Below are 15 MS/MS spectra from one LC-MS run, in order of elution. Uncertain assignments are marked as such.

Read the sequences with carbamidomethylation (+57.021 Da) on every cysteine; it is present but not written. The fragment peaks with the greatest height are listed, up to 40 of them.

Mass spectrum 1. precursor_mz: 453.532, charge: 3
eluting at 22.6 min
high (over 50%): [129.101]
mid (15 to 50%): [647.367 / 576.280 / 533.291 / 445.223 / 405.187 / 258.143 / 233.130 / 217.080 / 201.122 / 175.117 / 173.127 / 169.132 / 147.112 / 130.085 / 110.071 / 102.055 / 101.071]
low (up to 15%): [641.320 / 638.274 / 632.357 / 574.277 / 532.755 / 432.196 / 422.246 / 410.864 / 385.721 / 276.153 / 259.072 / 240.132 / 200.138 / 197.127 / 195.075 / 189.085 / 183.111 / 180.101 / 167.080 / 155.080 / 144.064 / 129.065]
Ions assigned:
* 129.10 = y1-H2O
* 110.07 = imm H
* 147.11 = y1
* 130.09 = y1-NH3
* 102.06 = imm E
* 258.14 = y2-H2O
* 101.07 = imm Q
* 532.76 = y9^2
* 276.15 = y2
* 641.32 = y5
Best hit: M(ox)M(ox)HASQDHLEK
How sure: 90%
Could also be: none

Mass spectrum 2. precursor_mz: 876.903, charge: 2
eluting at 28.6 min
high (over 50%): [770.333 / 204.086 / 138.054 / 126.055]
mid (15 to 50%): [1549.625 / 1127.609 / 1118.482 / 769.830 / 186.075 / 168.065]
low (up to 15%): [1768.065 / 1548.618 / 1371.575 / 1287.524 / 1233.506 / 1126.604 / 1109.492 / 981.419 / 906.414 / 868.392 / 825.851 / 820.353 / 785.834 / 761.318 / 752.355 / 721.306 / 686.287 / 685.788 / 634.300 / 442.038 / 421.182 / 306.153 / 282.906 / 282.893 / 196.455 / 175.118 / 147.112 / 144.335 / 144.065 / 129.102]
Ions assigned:
* 770.33 = y13^2 iso1
* 769.83 = y13^2
* 1118.48 = y9
* 1233.51 = y10
* 686.29 = y11^2 iso1
* 868.39 = precursor-NH3^2
* 752.36 = y6
* 421.18 = int PAHD
* 685.79 = y11^2
* 981.42 = y8
* 175.12 = y1
* 761.32 = y13-NH3^2
* 721.31 = y12^2
* 820.35 = y14^2
* 306.15 = int PAH
Best hit: ITPAHDHNDYEVGER
How sure: 99%
Could also be: none

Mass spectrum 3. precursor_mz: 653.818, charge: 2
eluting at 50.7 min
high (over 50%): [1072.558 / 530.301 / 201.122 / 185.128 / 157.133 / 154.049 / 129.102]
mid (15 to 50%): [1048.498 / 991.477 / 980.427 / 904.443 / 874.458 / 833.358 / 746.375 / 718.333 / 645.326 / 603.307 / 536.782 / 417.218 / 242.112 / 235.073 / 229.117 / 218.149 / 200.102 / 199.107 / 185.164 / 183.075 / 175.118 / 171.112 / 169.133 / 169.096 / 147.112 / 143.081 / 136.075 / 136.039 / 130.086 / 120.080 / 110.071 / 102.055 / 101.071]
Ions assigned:
* 129.10 = y1-H2O
* 1072.56 = y11
* 201.12 = y2-NH3
* 147.11 = y1
* 536.78 = y11^2
* 235.07 = b2
* 874.46 = y9
* 130.09 = y1-NH3
* 218.15 = y2
Best hit: SM(ox)PTSGALDNVAK
How sure: 90%
Could also be: none

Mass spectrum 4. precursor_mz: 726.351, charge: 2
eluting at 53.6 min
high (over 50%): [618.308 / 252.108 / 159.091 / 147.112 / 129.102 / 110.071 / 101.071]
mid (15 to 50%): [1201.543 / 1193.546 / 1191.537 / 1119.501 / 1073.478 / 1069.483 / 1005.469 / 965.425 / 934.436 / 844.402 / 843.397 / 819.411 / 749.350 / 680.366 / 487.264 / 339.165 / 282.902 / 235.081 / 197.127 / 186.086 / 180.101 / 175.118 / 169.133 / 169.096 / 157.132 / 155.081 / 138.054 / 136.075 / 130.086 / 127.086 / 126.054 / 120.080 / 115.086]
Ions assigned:
* 618.31 = y10^2
* 129.10 = y1-H2O
* 159.09 = imm W
* 147.11 = y1
* 487.26 = y4
* 136.08 = imm Y
* 130.09 = y1-NH3
* 965.43 = b8
* 1119.50 = b10
Best hit: TDLRDNYSPGWK
How sure: 90%
Could also be: none

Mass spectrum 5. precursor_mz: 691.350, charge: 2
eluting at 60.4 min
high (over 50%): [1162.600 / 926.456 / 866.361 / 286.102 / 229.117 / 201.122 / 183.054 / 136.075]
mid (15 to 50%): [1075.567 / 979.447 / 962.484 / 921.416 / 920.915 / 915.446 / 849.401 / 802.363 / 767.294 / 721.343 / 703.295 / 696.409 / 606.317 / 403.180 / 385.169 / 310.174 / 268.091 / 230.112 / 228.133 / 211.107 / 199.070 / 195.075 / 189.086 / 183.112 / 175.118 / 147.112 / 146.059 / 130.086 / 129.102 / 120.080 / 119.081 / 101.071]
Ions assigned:
* 926.46 = y7
* 201.12 = a2
* 136.08 = imm Y
* 229.12 = b2
* 101.07 = imm Q
* 147.11 = y1
* 129.10 = y1-H2O
* 310.17 = y2
* 211.11 = b2-H2O
* 130.09 = y1-NH3
Best hit: EVVQPYVQEYK
How sure: 90%
Could also be: none
Likely also present: DTSVIVEM(ox)DNSR, charge 2, m/z 691.32; its peaks: y1 175.12, b4 403.18, y6 767.29, y7 866.36, y8 979.45

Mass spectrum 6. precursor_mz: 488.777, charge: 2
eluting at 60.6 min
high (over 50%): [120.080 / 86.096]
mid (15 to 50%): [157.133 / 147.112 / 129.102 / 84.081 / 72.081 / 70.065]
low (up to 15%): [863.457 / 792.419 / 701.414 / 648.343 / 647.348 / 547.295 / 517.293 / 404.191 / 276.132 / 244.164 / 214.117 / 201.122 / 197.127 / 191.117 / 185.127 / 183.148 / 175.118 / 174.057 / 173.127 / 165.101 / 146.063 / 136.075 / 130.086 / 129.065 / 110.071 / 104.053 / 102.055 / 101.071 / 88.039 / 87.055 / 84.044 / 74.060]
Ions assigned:
* 86.10 = imm L/I
* 120.08 = imm F
* 84.08 = imm K-NH3
* 157.13 = a2
* 129.10 = y1-H2O
* 147.11 = y1
* 185.13 = b2
* 101.07 = imm Q
* 130.09 = y1-NH3
* 792.42 = y6
* 102.06 = imm E
* 84.04 = imm E-H2O
* 276.13 = int FQ
* 863.46 = y7
* 404.19 = int FQQ
* 517.29 = y4
Best hit: LAFQQLEK
How sure: 95%
Could also be: none

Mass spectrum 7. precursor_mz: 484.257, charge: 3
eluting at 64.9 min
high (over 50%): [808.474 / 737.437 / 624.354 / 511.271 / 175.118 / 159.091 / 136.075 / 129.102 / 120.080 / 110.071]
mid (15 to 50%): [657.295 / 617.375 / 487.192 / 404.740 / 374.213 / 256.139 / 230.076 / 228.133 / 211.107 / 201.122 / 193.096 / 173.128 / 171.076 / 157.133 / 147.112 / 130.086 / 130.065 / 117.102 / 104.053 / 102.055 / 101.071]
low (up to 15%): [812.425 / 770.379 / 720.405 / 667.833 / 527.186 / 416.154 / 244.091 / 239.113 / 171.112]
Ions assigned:
* 511.27 = y4
* 159.09 = imm W
* 110.07 = imm H
* 624.35 = y5
* 175.12 = y1
* 808.47 = y7
* 737.44 = y6
* 374.21 = y3
* 101.07 = imm Q
* 228.13 = b2
* 404.74 = y7^2
* 256.14 = y4^2
* 211.11 = b2-NH3
* 230.08 = int DN
* 487.19 = int DNWA
* 720.41 = y6-NH3
* 416.15 = int DNW
* 667.83 = y11-NH3^2
* 244.09 = int QD
Best hit: VQDNWALIHAQR
How sure: 99%
Could also be: none

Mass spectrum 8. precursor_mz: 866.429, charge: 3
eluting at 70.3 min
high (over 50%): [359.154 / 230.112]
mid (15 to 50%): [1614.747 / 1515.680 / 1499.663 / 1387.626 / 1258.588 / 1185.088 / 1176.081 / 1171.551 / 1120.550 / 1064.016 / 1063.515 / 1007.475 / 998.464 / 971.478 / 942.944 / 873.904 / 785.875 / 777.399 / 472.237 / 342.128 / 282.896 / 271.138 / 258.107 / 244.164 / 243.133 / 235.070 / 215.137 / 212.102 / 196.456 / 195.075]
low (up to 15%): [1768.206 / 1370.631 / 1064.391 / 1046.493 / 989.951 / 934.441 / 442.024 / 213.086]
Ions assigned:
* 359.15 = b3
* 230.11 = b2
* 1064.02 = y20^2 iso1
* 472.24 = b4
* 942.94 = y18^2
* 1614.75 = y15
* 998.46 = y19-NH3^2
* 971.48 = y9
* 271.14 = int GNV
* 1387.63 = y13
* 1258.59 = y12
* 777.40 = y7
* 1063.52 = y20^2
* 1515.68 = y14
* 215.14 = int TI
* 342.13 = b3-NH3
* 1171.55 = y11
* 212.10 = b2-H2O
* 243.13 = int EI
* 258.11 = int QE
* 213.09 = b2-NH3
Best hit: TQEILQGNVVQESAEGHGTIETEK
How sure: 90%
Could also be: none

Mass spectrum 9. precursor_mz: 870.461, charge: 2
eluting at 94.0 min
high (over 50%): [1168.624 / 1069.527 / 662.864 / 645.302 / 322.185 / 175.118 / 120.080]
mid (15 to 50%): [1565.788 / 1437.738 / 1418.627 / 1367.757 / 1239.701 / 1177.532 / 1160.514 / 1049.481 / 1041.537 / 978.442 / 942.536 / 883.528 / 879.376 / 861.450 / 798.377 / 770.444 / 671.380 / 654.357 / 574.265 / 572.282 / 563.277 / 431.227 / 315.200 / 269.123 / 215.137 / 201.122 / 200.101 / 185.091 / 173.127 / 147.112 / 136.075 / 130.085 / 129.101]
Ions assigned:
* 175.12 = y1
* 1168.62 = y11
* 1069.53 = b9
* 662.86 = y12^2
* 572.28 = b4
* 861.45 = precursor-H2O^2
* 770.44 = y7
* 671.38 = y6
* 942.54 = y9
* 654.36 = y6-NH3
* 1437.74 = b13
* 798.38 = b6
* 173.13 = int SI-CO
* 201.12 = int SI
* 200.10 = int AQ
* 1041.54 = a9
* 1565.79 = b14
* 185.09 = int PS
Best hit: (ac)-MIERPETAVPSIAQR
How sure: 99%
Could also be: none

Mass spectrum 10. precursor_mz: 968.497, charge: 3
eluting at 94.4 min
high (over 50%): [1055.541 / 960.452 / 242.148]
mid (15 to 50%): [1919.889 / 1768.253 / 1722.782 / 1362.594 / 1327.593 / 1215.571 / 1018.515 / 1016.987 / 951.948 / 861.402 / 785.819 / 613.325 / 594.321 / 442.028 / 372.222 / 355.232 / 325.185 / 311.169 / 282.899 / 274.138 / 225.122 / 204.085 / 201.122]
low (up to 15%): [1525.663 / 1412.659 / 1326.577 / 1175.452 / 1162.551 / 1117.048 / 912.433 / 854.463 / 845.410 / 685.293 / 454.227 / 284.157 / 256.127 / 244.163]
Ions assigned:
* 960.45 = y19^2
* 242.15 = b2
* 1016.99 = y20^2
* 861.40 = y17^2
* 613.33 = y6
* 1919.89 = y19
* 225.12 = b2-NH3
* 372.22 = y3
* 951.95 = y19-NH3^2
* 325.19 = int PVQ
* 201.12 = int SL
* 355.23 = b3
* 594.32 = int PTPVQA
* 1117.05 = y22^2
* 1326.58 = y13
* 1525.66 = y15
* 854.46 = b8-NH3
Best hit: IQLTNTSLLPTPVQASSAEHSDGPSPQK
How sure: 90%
Could also be: none

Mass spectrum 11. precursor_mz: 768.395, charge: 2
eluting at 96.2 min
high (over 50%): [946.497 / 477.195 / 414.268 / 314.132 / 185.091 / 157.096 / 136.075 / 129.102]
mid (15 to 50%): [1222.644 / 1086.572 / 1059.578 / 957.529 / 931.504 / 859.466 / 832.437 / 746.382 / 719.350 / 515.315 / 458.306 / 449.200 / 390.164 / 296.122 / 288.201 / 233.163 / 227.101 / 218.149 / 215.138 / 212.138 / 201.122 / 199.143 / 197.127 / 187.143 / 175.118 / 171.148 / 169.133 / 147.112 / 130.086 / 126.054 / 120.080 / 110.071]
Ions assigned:
* 946.50 = y9
* 414.27 = y4
* 314.13 = b3
* 129.10 = y1-H2O
* 136.08 = imm Y
* 185.09 = b2
* 477.20 = b4
* 157.10 = a2
* 1059.58 = y10
* 147.11 = y1
* 227.10 = int PE
* 449.20 = a4
* 746.38 = y7
* 218.15 = y2
* 390.16 = int PEY
* 130.09 = y1-NH3
* 1222.64 = y11
* 296.12 = b3-H2O
* 859.47 = y8
* 197.13 = int PV
* 169.13 = int PV-CO
* 201.12 = y2-NH3
Best hit: SPEYISLSNMPVAK
How sure: 99%
Could also be: none

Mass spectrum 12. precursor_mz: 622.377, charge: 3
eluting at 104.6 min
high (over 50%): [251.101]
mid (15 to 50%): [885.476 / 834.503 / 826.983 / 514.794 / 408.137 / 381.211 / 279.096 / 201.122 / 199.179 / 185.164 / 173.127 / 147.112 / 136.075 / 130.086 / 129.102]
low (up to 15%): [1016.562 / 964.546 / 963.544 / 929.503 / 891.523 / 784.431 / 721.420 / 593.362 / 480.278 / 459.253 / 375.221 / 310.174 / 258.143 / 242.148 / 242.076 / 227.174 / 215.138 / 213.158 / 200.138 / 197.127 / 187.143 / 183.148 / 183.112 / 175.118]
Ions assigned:
* 129.10 = y1-H2O
* 185.16 = a2
* 147.11 = y1
* 826.98 = y15^2
* 130.09 = y1-NH3
* 213.16 = b2
* 480.28 = b5-NH3
* 375.22 = y3
* 258.14 = y2-H2O
Best hit: VLGVQRPLLQSTVVVEK
How sure: 60%
Could also be: none
Likely also present: DYELQLVAYK, charge 2, m/z 621.32; its peaks: b2 279.10, y2 310.17, y3 381.21, b3 408.14, y5 593.36, y6 721.42, y7 834.50

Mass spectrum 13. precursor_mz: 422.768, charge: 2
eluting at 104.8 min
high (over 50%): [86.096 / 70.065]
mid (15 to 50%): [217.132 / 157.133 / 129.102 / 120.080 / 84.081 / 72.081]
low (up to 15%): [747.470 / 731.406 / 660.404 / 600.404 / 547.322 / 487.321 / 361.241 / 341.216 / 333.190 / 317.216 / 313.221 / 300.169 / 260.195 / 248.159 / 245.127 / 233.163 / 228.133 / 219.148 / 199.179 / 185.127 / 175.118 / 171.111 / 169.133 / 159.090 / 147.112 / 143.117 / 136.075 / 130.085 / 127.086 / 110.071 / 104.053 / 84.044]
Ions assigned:
* 86.10 = imm L/I
* 70.07 = imm P
* 120.08 = imm F
* 217.13 = a2
* 129.10 = y1-H2O
* 84.08 = imm K-NH3
* 147.11 = y1
* 600.40 = y6
* 130.09 = y1-NH3
* 143.12 = int LG-CO
* 317.22 = y3
* 245.13 = b2
* 747.47 = y7
* 487.32 = y5
* 171.11 = int LG
* 228.13 = int GIG
* 341.22 = int LGIG
* 260.20 = y2
Best hit: PFLGIGLK
How sure: 90%
Could also be: none

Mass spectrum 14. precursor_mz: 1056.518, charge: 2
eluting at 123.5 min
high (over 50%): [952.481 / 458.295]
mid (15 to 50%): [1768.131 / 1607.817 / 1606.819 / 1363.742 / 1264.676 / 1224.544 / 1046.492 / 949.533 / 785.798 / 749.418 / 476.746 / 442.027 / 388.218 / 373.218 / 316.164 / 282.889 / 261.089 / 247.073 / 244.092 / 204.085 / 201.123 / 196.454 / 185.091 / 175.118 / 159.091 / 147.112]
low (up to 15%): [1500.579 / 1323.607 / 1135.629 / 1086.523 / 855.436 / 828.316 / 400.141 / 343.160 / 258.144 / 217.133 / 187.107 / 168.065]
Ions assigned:
* 458.30 = y4
* 1264.68 = y12
* 749.42 = y7
* 147.11 = y1
* 1607.82 = y15 iso1
* 1363.74 = y13
* 247.07 = b2
* 949.53 = y9
* 1606.82 = y15
* 1135.63 = y11
* 343.16 = int NEV
Best hit: MDSTANEVESVTVSGFPTLK
How sure: 90%
Could also be: none

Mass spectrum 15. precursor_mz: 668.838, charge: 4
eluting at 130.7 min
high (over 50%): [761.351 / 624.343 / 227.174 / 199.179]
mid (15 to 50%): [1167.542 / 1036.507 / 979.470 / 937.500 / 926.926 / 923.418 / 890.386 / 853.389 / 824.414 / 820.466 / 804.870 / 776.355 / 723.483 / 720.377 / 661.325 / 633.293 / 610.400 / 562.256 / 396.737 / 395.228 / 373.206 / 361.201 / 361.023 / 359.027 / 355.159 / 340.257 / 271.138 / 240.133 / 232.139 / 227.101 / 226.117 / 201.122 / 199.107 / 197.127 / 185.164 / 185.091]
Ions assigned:
* 624.34 = b6
* 761.35 = y12^2
* 820.47 = b8
* 853.39 = y14^2
* 226.12 = int PQ
* 227.10 = int PE
* 926.93 = y15^2
* 923.42 = y7
* 661.33 = y5
* 355.16 = int PEQ
* 185.09 = int PS
* 1167.54 = y9
* 1036.51 = y8
* 197.13 = int PV
* 361.20 = b7^2
* 804.87 = y13^2
* 199.11 = int PE-CO
* 395.23 = y3
* 776.36 = y6
* 240.13 = b5-NH3^2
* 271.14 = b3
Best hit: AAQKPQPVFPSPEQMLFDHEFTK
How sure: 99%
Could also be: none

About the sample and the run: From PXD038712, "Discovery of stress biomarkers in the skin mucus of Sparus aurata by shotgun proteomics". Taxonomy: Sparus aurata. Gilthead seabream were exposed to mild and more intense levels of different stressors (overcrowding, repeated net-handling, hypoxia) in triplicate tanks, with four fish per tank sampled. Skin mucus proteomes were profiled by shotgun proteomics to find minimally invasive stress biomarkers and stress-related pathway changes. Recorded for this sample: material: skin mucus; treatment: hypoxia. The digestion used trypsin. Measurements were performed with Q Exactive as the instrument.